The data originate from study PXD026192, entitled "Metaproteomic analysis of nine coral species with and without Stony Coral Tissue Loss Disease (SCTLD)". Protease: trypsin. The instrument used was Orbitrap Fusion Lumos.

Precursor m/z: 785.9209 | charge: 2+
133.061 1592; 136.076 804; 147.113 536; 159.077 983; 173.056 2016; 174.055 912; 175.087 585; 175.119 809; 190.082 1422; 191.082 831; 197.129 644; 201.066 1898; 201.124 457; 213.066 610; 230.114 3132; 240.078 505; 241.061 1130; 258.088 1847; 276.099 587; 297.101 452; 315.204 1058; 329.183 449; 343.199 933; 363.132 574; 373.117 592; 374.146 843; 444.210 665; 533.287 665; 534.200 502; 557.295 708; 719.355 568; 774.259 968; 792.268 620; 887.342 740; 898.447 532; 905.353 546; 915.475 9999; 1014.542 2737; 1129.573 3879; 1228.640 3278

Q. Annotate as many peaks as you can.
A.
159.08  b2
175.12  y1
197.13  internal VP
230.11  b3
315.20  a4
343.20  b4
533.29  y5
557.30  b6
719.36  y7
898.45  y9-NH3
915.48  y9
1014.54  y10
1129.57  y11
1228.64  y12

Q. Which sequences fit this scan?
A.
  TGAIVDVPVGQ[Deamidated]GMLGR (confidence 95%)

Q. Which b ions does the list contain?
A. b2, b3, b4 and b6.